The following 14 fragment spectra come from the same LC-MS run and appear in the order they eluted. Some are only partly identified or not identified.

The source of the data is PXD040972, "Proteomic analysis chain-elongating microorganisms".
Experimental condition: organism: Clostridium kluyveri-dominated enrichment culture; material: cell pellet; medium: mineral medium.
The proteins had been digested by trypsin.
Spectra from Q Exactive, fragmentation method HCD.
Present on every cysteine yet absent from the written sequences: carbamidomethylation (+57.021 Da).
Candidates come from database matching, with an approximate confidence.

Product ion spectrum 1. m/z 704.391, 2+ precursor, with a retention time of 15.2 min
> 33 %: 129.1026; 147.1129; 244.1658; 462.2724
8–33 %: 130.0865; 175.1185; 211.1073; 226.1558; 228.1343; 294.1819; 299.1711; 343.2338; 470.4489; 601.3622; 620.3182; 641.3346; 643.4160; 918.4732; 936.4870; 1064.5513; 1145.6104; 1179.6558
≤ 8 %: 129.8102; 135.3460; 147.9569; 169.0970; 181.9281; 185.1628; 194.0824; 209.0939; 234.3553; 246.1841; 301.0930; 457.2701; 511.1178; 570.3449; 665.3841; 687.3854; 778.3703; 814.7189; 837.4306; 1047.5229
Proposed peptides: {"VQANLDHTGKVPK via the M+1 peak": "firm, 99%"}
Modifications: none
Chemical formula: C61H103N19O19
Calculated monoisotopic mass: 1405.7678 Da
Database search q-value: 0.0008
Assigned peaks: 147.1129 y1; 244.1658 y2; 343.2338 y3; 1179.6558 y11; 228.1343 b2; 299.1711 b3; 1064.5513 b10; 129.1026 y1-H2O; 130.0865 y1-NH3; 226.1558 y2-H2O; 211.1073 b2-NH3; 1047.5229 b10-NH3; 1145.6104 b11-H2O

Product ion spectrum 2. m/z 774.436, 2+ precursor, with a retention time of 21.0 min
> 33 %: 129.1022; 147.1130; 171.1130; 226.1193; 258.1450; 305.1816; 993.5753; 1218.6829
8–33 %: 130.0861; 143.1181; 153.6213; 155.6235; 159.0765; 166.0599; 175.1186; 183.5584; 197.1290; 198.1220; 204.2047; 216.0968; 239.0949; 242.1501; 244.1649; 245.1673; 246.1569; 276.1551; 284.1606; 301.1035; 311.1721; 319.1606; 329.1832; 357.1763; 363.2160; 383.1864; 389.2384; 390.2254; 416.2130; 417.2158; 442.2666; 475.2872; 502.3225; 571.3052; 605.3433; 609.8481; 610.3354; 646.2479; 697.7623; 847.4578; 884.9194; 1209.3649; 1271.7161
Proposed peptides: {"IGASPQPHKEILEK via the M+1 peak": "firm, 99%"}
Modifications: none
Chemical formula: C69H115N19O21
Calculated monoisotopic mass: 1545.8515 Da
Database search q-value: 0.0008
Assigned peaks: 147.1130 y1; 276.1551 y2; 389.2384 y3; 502.3225 y4; 993.5753 y8; 1218.6829 y10; 609.8481 y10^2+; 171.1130 b2; 242.1501 b3; 329.1832 b4; 1271.7161 b12; 129.1022 y1-H2O; 130.0861 y1-NH3; 258.1450 y2-H2O; 311.1721 b4-H2O; 571.3052 b11-NH3^2+; 143.1181 a2; 159.0765 int AS; 198.1220 int PQ-CO; 216.0968 int GAS; 226.1193 int PQ; 363.2160 int PHK; 605.3433 int PHKEI

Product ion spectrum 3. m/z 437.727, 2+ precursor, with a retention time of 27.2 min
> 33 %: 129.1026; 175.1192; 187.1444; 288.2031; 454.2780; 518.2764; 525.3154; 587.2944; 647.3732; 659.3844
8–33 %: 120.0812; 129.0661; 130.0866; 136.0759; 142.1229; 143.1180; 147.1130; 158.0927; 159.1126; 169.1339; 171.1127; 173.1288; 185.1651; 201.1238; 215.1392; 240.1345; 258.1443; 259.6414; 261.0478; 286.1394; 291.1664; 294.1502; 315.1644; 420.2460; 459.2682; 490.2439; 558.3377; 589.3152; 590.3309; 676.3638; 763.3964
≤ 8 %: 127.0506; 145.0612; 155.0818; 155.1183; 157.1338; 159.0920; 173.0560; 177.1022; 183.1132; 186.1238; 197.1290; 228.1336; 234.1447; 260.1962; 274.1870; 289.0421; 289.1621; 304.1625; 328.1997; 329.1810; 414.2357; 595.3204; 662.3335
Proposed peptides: {"N(+0.98)GIAPM(+15.99)VR": "firm, 98%"}
Modifications: deamidation on N1 and oxidation on M6
Chemical formula: C36H63N11O12S
Calculated monoisotopic mass: 873.4378 Da
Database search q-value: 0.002
Assigned peaks: 175.1192 y1; 274.1870 y2; 518.2764 y4; 259.6414 y4^2+; 589.3152 y5; 173.0560 b2; 286.1394 b3; 158.0927 y1-NH3; 454.2780 y4-CH4SO; 525.3154 y5-CH4SO; 145.0612 a2; 258.1443 a3

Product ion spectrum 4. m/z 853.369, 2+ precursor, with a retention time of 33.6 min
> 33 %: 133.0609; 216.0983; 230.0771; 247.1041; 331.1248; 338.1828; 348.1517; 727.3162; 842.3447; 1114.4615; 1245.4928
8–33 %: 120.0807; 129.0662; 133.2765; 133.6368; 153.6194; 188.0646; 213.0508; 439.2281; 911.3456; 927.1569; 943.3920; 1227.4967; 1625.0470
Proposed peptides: {"TVHTCQN(+0.98)TGNMITNN": "firm, 98%"}
Modifications: deamidation on N7
Chemical formula: C66H108N22O27S2
Calculated monoisotopic mass: 1704.7196 Da
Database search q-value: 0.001
Assigned peaks: 133.0609 y1; 247.1041 y2; 348.1517 y3; 338.1828 b3; 439.2281 b4; 727.3162 b6; 842.3447 b7; 943.3920 b8; 1114.4615 b10; 1245.4928 b11; 230.0771 y2-NH3; 331.1248 y3-NH3; 1227.4967 b11-H2O; 216.0983 int TN

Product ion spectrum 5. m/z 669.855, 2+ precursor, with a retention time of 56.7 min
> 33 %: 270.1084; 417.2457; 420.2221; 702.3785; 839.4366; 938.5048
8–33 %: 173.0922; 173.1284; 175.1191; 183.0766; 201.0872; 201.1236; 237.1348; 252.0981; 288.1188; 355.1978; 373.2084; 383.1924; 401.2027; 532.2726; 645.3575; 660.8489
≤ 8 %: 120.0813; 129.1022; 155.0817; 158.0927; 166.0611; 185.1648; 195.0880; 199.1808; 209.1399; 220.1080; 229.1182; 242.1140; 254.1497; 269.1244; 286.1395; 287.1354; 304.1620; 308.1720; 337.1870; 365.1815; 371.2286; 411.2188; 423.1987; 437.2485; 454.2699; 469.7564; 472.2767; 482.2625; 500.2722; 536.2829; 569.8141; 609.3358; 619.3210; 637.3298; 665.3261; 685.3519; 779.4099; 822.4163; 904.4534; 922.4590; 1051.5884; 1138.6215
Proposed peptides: not identified

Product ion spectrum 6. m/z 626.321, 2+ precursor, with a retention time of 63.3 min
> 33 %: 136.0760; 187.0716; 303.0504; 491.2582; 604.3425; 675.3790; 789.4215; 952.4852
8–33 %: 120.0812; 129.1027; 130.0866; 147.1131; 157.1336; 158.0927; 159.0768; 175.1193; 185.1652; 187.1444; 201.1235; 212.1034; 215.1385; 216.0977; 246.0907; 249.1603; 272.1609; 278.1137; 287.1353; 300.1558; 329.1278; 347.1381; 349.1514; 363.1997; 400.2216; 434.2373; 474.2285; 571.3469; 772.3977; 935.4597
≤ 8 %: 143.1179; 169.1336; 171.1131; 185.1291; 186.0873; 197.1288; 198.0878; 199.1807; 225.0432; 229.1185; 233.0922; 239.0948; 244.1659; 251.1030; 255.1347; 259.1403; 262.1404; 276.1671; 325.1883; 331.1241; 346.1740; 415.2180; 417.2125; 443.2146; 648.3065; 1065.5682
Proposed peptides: {"DAIYNALGASTR": "firm, 99%"}
Modifications: none
Chemical formula: C53H86N16O19
Calculated monoisotopic mass: 1250.6255 Da
Specificity: one end was not made by the enzyme
Assigned peaks: 175.1193 y1; 276.1671 y2; 363.1997 y3; 434.2373 y4; 491.2582 y5; 604.3425 y6; 675.3790 y7; 789.4215 y8; 952.4852 y9; 1065.5682 y10; 187.0716 b2; 300.1558 b3; 648.3065 b6; 158.0927 y1-NH3; 259.1403 y2-NH3; 346.1740 y3-NH3; 417.2125 y4-NH3; 474.2285 y5-NH3; 772.3977 y8-NH3; 935.4597 y9-NH3; 159.0768 a2; 272.1609 a3; 143.1179 int LG-CO; 157.1336 int AI-CO; 171.1131 int LG; 185.1291 int AI; 186.0873 int NA; 198.0878 int GAS-H2O; 216.0977 int GAS; 278.1137 int YN; 349.1514 int YNA; 136.0760 Y immonium

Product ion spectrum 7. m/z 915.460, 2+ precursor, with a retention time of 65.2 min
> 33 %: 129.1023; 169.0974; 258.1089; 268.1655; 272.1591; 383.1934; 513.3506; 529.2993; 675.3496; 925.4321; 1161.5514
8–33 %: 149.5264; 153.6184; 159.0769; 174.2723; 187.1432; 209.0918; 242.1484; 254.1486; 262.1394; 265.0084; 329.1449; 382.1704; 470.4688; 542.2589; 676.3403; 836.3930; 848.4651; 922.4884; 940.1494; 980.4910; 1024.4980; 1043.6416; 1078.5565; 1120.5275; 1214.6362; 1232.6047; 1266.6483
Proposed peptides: {"SALQYSTTEGYDPLRK via the M+1 peak": "good, 90%"}
Modifications: none
Chemical formula: C80H125N21O28
Calculated monoisotopic mass: 1827.9003 Da
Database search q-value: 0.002
Assigned peaks: 513.3506 y4; 848.4651 y7; 1078.5565 y9; 1266.6483 y11; 159.0769 b2; 272.1591 b3; 129.1023 y1-H2O; 254.1486 b3-H2O; 383.1934 b4-NH3

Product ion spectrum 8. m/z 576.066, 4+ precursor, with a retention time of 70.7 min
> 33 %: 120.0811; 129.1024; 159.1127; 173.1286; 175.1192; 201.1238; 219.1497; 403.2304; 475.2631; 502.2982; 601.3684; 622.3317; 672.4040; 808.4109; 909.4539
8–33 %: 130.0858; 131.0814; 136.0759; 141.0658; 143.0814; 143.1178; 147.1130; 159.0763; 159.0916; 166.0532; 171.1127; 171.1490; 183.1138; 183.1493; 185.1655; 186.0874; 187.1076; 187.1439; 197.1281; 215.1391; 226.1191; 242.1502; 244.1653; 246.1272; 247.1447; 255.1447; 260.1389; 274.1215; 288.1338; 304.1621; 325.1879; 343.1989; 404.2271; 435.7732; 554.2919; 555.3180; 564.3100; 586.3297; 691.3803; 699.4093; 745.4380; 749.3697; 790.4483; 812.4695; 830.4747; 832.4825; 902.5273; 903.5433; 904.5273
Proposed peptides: {"DAKKGLATLCIGGGQGTAVVVER via the M+1 peak": "good, 90%"}
Modifications: only the fixed ones
Chemical formula: C97H170N30O32S
Calculated monoisotopic mass: 2299.2318 Da
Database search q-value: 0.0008
Assigned peaks: 175.1192 y1; 304.1621 y2; 403.2304 y3; 502.2982 y4; 601.3684 y5; 672.4040 y6; 830.4747 y8; 586.3297 b11^2+; 812.4695 y8-H2O; 159.0763 a2; 242.1502 int GLA; 343.1989 int GLAT

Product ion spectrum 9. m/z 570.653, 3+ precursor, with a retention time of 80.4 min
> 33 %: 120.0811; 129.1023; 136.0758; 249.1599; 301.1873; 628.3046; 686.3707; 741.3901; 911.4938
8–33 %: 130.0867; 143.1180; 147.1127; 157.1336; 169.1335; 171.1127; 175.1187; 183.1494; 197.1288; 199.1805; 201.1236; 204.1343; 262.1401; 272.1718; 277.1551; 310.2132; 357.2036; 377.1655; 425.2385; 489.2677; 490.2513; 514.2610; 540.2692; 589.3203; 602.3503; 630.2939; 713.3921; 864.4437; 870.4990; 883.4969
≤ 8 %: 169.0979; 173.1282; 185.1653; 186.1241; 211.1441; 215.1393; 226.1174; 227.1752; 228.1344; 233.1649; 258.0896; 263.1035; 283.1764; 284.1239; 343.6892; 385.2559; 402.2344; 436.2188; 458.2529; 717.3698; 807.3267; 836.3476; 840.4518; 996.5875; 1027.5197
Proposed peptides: {"IREN(+0.98)NIVAIPVIDDK": "good, 90%", "IRENN(+0.98)IVAIPVIDDK": "speculative, 5%"}
Modifications: deamidation on N4
Chemical formula: C75H128N20O25
Calculated monoisotopic mass: 1708.9360 Da
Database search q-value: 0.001
Assigned peaks for the first candidate: 147.1127 y1; 262.1401 y2; 377.1655 y3; 490.2513 y4; 589.3203 y5; 686.3707 y6; 343.6892 y6^2+; 870.4990 y8; 514.2610 b4; 628.3046 b5; 741.3901 b6; 840.4518 b7; 911.4938 b8; 129.1023 y1-H2O; 130.0867 y1-NH3; 713.3921 a6; 883.4969 a8; 310.2132 int IPV; 425.2385 int PVID; 540.2692 int PVIDD

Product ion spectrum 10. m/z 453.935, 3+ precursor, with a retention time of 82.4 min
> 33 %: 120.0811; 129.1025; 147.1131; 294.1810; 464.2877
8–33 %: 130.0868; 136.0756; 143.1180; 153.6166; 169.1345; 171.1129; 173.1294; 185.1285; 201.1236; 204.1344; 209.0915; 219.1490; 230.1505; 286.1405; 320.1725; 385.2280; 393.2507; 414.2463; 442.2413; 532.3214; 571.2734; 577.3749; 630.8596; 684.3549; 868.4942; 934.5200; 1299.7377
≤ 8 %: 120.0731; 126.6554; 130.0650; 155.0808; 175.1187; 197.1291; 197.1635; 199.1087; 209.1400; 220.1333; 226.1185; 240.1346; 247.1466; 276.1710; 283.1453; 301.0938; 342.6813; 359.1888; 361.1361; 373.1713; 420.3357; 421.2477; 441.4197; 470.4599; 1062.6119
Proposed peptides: {"VPTKEDLIAVFK": "tentative, 40%", "VPTKE(+14.02)DLVAVFK": "speculative, 25%", "VPTKED(+14.02)LVAVFK": "speculative, 25%"}
Assigned peaks for the first candidate: 147.1131 y1; 294.1810 y2; 393.2507 y3; 464.2877 y4; 577.3749 y5; 934.5200 y8; 1062.6119 y9; 630.8596 y11^2+; 197.1291 b2; 129.1025 y1-H2O; 130.0868 y1-NH3; 276.1710 y2-H2O; 169.1345 a2; 373.1713 int KED; 571.2734 int PTKED; 684.3549 int PTKEDL; 120.0811 F immonium

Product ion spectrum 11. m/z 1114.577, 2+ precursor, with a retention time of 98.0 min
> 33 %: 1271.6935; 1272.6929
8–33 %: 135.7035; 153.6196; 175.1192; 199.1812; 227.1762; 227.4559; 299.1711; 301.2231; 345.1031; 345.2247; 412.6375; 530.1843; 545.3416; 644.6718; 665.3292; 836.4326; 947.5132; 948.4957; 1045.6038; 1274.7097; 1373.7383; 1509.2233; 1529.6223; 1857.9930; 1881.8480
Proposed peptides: {"IIGQDGGDVTPEVSSIN(+0.98)TVGLR": "good, 85%"}
Modifications: deamidation on N17
Chemical formula: C94H158N26O36
Calculated monoisotopic mass: 2227.1332 Da
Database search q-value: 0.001
Assigned peaks: 175.1192 y1; 345.2247 y3; 545.3416 y5; 947.5132 y9; 1272.6929 y12; 1373.7383 y13; 227.1762 b2; 199.1812 a2; 299.1711 int IGQ; 345.1031 int DGGD

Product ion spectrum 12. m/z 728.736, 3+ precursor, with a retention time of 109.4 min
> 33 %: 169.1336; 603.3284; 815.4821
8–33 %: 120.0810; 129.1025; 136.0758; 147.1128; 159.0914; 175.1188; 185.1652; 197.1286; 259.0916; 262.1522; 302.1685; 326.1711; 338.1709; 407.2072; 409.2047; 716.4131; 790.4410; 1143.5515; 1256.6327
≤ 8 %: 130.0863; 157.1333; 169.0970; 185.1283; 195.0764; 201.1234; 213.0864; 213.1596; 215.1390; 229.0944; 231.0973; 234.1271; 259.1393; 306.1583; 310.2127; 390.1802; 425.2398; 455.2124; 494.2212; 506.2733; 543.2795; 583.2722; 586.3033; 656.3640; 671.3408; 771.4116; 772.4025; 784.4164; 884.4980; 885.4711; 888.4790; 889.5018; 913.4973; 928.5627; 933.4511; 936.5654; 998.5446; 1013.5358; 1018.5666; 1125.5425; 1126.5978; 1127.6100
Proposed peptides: {"E(+14.02)ELSGALKADDLIVIPVMTR": "speculative, 35%", "EE(+14.02)LSGALKADDLIVIPVMTR": "speculative, 35%"}
Assigned peaks for the first candidate: 175.1188 y1; 407.2072 y3; 506.2733 y4; 603.3284 y5; 302.1685 y5^2+; 716.4131 y6; 815.4821 y7; 928.5627 y8; 913.4973 b9; 1143.5515 b11; 1256.6327 b12; 889.5018 b17^2+; 259.1393 y2-NH3; 390.1802 y3-NH3; 586.3033 y5-NH3; 455.2124 b4-H2O; 583.2722 b6-H2O; 1125.5425 b11-H2O; 157.1333 int AL-CO; 169.1336 int PV-CO; 185.1283 int AL; 185.1652 int IV-CO; 197.1286 int PV; 201.1234 int LS; 213.1596 int IV; 310.2127 int VIP

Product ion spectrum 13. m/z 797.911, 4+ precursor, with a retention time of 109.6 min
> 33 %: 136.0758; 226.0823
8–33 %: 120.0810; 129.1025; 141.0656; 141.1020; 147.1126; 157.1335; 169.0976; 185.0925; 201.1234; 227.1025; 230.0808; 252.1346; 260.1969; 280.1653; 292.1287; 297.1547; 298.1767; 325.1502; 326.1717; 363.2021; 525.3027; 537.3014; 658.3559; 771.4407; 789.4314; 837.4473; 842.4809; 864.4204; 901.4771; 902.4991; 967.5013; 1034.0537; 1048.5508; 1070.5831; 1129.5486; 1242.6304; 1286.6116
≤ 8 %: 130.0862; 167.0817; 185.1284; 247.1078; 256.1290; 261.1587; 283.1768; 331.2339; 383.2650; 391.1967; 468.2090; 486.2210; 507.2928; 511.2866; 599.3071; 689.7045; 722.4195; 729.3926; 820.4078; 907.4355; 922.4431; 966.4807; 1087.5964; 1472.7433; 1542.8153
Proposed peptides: {"AGYVPGKDIFIALDPASTEIYEDGKYNLK via the M+1 peak": "firm, 99%"}
Modifications: none
Chemical formula: C147H223N33O46
Calculated monoisotopic mass: 3186.6125 Da
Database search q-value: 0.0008
Assigned peaks: 147.1126 y1; 260.1969 y2; 537.3014 y4; 722.4195 y6; 837.4473 y7; 966.4807 y8; 1129.5486 y9; 1242.6304 y10; 864.4204 y15^2+; 292.1287 b3; 391.1967 b4; 901.4771 b9; 1048.5508 b10; 129.1025 y1-H2O; 130.0862 y1-NH3; 363.2021 a4; 256.1290 int PAS; 283.1768 int PGK; 326.1717 int LDP; 486.2210 int PASTE; 511.2866 int PGKDI; 599.3071 int PASTEI; 658.3559 int PGKDIF; 120.0810 F immonium; 136.0758 Y immonium

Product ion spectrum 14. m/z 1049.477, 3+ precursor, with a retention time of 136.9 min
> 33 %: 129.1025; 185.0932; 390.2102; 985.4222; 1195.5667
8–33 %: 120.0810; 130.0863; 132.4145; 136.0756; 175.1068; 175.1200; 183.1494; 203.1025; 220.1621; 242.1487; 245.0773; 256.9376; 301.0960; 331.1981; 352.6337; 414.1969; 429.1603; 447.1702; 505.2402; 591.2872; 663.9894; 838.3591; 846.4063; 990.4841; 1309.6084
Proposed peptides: {"TTEDVADELMN(+0.98)NLDKFNPIFMMADSGAR": "speculative, 35%", "TTEDVADELMNN(+0.98)LDKFNPIFMMADSGAR": "speculative, 35%", "TTEDVADELMNNLDKFNPIFMMADSGAR via the M+1 peak": "speculative, 20%"}
Assigned peaks for the first candidate: 175.1200 y1; 390.2102 y4; 505.2402 y5; 838.3591 y8; 985.4222 y9; 1195.5667 y11; 1309.6084 y12; 203.1025 b2; 447.1702 b4; 185.0932 b2-H2O; 429.1603 b4-H2O; 175.1068 a2; 245.0773 int ED; 120.0810 F immonium